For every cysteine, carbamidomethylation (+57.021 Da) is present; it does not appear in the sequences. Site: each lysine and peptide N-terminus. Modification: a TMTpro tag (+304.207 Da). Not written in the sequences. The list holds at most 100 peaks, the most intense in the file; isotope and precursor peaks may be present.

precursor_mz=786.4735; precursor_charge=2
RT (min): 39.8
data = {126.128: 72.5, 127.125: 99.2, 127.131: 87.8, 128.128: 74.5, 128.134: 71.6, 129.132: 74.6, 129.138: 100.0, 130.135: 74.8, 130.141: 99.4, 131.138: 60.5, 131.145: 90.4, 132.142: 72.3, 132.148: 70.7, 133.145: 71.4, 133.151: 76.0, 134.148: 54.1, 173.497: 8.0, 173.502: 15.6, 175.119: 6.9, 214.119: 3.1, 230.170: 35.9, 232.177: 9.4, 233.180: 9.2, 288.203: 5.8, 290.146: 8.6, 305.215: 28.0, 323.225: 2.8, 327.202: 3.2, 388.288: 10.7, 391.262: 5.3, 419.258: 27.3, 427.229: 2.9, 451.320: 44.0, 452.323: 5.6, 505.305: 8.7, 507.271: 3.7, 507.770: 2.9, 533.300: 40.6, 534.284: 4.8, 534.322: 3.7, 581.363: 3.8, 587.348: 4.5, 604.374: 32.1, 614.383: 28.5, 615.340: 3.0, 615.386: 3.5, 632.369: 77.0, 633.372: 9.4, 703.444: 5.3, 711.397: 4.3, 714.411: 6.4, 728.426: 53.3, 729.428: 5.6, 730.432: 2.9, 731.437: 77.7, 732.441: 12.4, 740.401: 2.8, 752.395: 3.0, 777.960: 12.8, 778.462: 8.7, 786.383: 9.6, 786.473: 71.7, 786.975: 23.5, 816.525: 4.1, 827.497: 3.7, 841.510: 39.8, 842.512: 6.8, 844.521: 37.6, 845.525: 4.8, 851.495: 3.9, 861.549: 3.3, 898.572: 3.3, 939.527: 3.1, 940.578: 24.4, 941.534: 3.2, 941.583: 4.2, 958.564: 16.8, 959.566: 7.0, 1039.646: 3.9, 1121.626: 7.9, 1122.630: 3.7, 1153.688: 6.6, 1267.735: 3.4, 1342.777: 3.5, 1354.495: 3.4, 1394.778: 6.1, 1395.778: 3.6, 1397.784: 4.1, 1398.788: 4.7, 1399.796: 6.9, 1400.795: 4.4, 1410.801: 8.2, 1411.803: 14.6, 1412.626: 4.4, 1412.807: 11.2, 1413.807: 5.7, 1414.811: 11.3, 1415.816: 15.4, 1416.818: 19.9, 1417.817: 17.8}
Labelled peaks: reporter ion = 129.138 | reporter ion = 130.141 | reporter ion = 127.125 | reporter ion = 131.145 | reporter ion = 127.131 | b4 = 731.437 | b3 = 632.369 | reporter ion = 133.151 | reporter ion = 130.135 | reporter ion = 129.132 | reporter ion = 128.128 | reporter ion = 126.128 | reporter ion = 132.142 | prec++ = 786.473 | reporter ion = 128.134 | reporter ion = 133.145 | reporter ion = 132.148 | reporter ion = 131.138 | reporter ion = 134.148 | y3 = 728.426 | y1 = 451.320 | b2 = 533.300 | y4 = 841.510 | b5 = 844.521 | a3 = 604.374 | y2 = 614.383 | tag ion = 305.215 | b1 = 419.258 | y5 = 940.578 | prec++ 13C = 786.975 | b6 = 958.564 | prec-NH3++ = 777.960 | b4 13C = 732.441 | b3 13C = 633.372 | a2 = 505.305 | prec-NH3++ 13C = 778.462 | b7 = 1121.626 | b6 13C = 959.566 | y4 13C = 842.512 | y7 = 1153.688 | b4-NH3 = 714.411 | y1 13C = 452.323 | y3 13C = 729.428 | a4 = 703.444 | a1 = 391.262 | b5 13C = 845.525 | y3-NH3 = 711.397 | y5 13C = 941.583 | a5 = 816.525 | y6 = 1039.646 | b7 13C = 1122.630 | b5-NH3 = 827.497 | y2 13C = 615.386 | int. VIN = 327.202 | b6-NH3 = 941.534 | int. NV = 214.119 | b3-NH3 = 615.340 | y3 13C2 = 730.432
Leading candidate: NNVVINYK
Conf.: 0.99
PTMs: only the fixed ones; Formula: C59[13C]14H120N14[15N]4O19; Theoretical neutral mass: 1570.9328 Da; Mass error: -0.2 ppm; Matched intensity: 86%; Bond coverage: 7 of 7; Protein match: Pre-mRNA-processing-splicing factor 8 (Prpf8, G3V6H2); Order not fixed by the main ion series: none

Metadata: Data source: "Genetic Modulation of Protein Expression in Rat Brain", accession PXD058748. Sample source (organism): Rattus norvegicus. Recorded for this sample: material: whole brain. The proteins underwent trypsin digestion. Setup: Orbitrap Fusion, HCD.